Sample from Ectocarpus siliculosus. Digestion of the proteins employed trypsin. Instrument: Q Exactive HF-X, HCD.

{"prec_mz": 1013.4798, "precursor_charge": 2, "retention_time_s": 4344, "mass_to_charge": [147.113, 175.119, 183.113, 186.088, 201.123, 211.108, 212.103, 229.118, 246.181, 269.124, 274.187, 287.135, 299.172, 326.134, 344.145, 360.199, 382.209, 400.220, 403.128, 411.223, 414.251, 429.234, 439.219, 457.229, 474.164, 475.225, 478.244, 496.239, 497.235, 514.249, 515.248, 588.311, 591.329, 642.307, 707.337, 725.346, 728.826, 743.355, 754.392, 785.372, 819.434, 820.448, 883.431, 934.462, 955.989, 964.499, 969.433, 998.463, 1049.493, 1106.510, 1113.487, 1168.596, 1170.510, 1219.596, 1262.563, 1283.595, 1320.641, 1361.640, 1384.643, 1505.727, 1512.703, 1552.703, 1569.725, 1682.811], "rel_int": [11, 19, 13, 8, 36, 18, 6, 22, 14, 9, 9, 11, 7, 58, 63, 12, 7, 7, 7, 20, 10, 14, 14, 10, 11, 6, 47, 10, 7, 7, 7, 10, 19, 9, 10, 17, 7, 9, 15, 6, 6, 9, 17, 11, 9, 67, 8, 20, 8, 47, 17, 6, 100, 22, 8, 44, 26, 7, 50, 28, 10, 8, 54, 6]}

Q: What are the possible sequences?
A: EVDIGQTLGDDEYIGM[+15.9949]VR
Probability correct: 99%

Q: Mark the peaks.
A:
m/z 175.119: y1
m/z 186.088: internal-GQ
m/z 201.123: a2
m/z 211.108: b2-H2O
m/z 229.118: b2
m/z 269.124: internal-GQT-H2O
m/z 274.187: y2
m/z 287.135: internal-GQT
m/z 299.172: internal-IGQ
m/z 326.134: b3-H2O
m/z 344.145: b3
m/z 400.220: internal-IGQT
m/z 429.234: a4
m/z 439.219: b4-H2O
m/z 457.229: b4
m/z 478.244: y4
m/z 496.239: b5-H2O
m/z 514.249: b5
m/z 591.329: y5
m/z 642.307: b6
m/z 725.346: b7-H2O
m/z 743.355: b7
m/z 754.392: y6
m/z 819.434: y7-CH4SO
m/z 883.431: y7
m/z 934.462: y8-CH4SO
m/z 998.463: y8
m/z 1049.493: y9-CH4SO
m/z 1106.510: y10-CH4SO
m/z 1113.487: y9
m/z 1170.510: y10
m/z 1219.596: y11-CH4SO
m/z 1283.595: y11
m/z 1320.641: y12-CH4SO
m/z 1384.643: y12
m/z 1505.727: y14-CH4SO
m/z 1512.703: y13
m/z 1552.703: y14-NH3
m/z 1569.725: y14
m/z 1682.811: y15

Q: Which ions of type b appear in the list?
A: b2, b3, b4, b5, b6 and b7.

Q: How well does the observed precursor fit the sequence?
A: Against the calculated m/z of 1013.4753, the error is +4.4 ppm.